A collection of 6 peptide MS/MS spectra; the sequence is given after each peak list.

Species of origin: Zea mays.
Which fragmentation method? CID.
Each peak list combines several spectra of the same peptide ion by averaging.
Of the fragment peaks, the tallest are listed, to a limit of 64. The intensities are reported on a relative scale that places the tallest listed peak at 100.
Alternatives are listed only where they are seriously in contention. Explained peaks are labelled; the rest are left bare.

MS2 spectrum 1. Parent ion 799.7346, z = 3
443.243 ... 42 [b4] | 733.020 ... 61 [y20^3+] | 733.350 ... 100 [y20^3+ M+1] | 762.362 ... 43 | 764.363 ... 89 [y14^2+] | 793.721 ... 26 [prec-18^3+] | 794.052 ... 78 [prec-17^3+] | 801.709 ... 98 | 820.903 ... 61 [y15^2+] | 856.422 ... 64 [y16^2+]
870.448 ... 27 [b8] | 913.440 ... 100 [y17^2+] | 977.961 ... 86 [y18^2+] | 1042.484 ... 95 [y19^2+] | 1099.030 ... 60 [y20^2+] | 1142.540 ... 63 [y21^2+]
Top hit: ISLEENAISNQHGITDTQEGLK
Match confidence: 90%
Close rivals: nothing close
Order taken from the database: S9-K22

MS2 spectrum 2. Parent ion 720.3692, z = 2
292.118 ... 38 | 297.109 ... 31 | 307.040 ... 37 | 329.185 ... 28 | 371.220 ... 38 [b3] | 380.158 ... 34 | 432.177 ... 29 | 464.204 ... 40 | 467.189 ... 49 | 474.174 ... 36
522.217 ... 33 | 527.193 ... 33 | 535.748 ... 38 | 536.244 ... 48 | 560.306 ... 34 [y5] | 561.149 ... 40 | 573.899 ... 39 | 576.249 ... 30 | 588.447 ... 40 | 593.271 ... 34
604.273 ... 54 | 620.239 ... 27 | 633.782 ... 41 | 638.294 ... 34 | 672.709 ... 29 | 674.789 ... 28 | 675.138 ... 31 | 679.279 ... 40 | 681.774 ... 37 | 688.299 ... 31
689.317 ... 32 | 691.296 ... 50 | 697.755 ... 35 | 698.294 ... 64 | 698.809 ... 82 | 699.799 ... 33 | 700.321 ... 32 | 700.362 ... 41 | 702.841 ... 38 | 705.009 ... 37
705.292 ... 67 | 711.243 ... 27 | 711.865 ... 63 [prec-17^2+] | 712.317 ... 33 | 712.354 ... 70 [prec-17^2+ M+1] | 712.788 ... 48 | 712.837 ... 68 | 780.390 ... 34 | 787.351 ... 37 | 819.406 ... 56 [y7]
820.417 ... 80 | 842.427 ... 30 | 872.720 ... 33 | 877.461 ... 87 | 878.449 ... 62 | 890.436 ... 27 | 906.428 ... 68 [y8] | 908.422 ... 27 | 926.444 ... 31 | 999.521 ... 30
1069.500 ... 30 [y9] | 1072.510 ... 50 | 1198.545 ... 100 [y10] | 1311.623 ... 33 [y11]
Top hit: KIEYSMQLNASR
Match confidence: 99%
Close rivals: nothing close
Order taken from the database: M6-Q7, L8-R12

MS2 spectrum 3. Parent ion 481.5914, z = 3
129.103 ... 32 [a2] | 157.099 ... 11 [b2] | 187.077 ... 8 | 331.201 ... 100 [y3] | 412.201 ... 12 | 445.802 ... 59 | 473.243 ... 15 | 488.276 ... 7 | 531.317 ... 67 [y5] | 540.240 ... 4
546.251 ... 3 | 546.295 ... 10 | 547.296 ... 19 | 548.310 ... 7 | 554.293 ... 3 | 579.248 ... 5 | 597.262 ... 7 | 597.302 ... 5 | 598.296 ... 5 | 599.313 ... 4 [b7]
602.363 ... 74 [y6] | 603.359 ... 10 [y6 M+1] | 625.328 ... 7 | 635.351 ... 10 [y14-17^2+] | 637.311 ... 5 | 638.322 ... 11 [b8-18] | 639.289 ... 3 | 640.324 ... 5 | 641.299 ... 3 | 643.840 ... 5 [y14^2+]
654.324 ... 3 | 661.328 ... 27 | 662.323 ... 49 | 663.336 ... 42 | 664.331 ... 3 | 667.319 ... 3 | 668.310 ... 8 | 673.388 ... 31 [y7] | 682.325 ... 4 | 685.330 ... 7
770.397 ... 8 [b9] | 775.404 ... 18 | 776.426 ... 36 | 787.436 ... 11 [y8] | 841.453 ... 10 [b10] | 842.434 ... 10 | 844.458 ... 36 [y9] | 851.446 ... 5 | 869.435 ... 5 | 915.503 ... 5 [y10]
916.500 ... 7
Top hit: GVSGLNAGNAASIPSK
Match confidence: 99%
Close rivals: nothing close
Source protein: Non-specific lipid-transfer protein (P19656)
Order taken from the database: G1-V2, S3-N6, S12-I13, P14-K16

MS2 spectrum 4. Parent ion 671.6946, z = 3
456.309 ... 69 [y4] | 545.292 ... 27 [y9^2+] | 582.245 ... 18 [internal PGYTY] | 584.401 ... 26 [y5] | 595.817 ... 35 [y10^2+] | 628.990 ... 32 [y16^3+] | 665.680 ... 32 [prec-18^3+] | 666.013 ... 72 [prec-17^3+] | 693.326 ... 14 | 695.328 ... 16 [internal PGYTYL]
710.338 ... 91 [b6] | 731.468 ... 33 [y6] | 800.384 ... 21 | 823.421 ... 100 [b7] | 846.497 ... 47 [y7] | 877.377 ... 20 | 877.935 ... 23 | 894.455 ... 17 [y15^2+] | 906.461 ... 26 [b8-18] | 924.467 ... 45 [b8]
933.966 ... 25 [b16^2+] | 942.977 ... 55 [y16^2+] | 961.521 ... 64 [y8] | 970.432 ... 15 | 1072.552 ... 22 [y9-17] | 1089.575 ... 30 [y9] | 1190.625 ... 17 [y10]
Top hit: KPGYTYLTQDDFKPVLK
Match confidence: 99%
Close rivals: nothing close
Order taken from the database: G3-Y6, P14-L16

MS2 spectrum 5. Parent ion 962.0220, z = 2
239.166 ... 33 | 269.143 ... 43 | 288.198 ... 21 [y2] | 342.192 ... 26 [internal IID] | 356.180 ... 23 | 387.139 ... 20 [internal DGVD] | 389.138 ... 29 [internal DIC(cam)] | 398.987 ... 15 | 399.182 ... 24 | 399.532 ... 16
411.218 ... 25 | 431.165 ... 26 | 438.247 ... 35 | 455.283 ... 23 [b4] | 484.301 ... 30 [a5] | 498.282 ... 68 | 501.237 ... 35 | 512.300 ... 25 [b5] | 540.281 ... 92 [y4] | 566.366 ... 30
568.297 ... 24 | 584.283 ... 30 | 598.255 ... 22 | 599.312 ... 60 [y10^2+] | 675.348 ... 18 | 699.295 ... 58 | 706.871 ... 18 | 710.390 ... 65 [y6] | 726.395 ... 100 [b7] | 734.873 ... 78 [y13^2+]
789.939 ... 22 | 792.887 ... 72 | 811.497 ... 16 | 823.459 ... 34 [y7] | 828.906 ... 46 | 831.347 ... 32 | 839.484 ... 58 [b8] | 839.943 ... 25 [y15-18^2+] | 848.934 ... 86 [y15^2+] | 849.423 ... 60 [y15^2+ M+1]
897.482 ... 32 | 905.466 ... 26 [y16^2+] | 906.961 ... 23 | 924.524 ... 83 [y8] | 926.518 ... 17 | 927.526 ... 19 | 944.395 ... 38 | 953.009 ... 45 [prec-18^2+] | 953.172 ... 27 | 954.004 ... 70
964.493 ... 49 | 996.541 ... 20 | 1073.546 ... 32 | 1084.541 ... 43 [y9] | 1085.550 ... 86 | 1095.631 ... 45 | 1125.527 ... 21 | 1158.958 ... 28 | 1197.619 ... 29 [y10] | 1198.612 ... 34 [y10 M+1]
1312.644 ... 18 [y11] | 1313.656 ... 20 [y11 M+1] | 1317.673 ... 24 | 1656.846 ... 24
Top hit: IIIDGVDIC(cam)TLGLHDLR
Match confidence: 99%
Close rivals: nothing close
Order taken from the database: I3-D4, G12-L13, H14-D15, L16-R17

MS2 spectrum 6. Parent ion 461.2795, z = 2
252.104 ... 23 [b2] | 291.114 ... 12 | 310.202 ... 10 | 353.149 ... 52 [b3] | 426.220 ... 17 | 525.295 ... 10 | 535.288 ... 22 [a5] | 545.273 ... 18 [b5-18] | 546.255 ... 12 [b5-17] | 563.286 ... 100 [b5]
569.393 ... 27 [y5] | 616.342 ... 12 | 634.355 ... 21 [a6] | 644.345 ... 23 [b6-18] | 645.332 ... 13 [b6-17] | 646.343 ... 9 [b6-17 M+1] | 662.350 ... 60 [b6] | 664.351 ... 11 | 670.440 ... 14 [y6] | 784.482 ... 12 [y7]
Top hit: HNTPLVLK
Match confidence: 99%
Close rivals: nothing close
Order taken from the database: P4-L5, L7-K8